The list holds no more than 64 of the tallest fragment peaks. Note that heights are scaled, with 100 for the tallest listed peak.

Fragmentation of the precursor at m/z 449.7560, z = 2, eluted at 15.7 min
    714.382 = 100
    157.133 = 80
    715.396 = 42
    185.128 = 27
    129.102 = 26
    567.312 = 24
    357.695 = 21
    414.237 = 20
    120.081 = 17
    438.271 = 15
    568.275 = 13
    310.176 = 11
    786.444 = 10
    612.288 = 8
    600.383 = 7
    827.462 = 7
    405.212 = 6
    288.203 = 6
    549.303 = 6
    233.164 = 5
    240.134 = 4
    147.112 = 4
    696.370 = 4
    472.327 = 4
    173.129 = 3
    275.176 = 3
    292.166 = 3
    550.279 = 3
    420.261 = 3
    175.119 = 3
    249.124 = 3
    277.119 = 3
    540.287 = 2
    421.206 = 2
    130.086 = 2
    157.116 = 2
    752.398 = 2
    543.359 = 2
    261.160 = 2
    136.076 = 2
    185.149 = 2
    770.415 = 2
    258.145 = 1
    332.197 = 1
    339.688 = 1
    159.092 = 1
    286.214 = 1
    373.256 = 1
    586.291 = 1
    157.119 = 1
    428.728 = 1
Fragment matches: 120.08 is imm(F); 129.10 is y1-H2O; 130.09 is y1-NH3; 136.08 is imm(Y); 147.11 is y1; 157.13 is a2; 185.13 is b2; 233.16 is int(LF-CO); 240.13 is int(EK-H2O); 249.12 is int(FE-CO); 258.15 is int(EK); 261.16 is int(LF); 277.12 is int(FE); 292.17 is y2-H2O; 310.18 is y2; 332.20 is b3; 357.70 is y5 2+; 405.21 is int(FEK); 414.24 is y6 2+; 420.26 is y3-H2O; 421.21 is int(EKY); 438.27 is y3; 549.30 is y4-H2O; 567.31 is y4; 568.28 is int(FEKY); 696.37 is y5-H2O; 714.38 is y5; 752.40 is b6; 827.46 is y6
What it could be: {"ALFEKYK": "99%"}
Modified residues: none
Calculated mass: 897.4960 Da
Mass error: +1.6 ppm
Protein's organism: Akkermansia muciniphila
Precursor neutral mass: 897.497 Da
Another precursor seems to contribute: LADGAVVVR, 2+, precursor 450.27. Ions: 175.12 is y1; 373.26 is y3; 472.33 is y4; 543.36 is y5; 600.38 is y6; 786.44 is y8

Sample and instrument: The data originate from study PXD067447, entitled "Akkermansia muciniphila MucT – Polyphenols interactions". The sample originates from Akkermansia muciniphila ATCC BAA-835. Sample details: strain: MucT (ATCC BAA-835); material: cells; medium: basal medium; treatment: vehicle control; time: 12 h. Digest: trypsin. These are HCD spectra acquired on Orbitrap Exploris 480.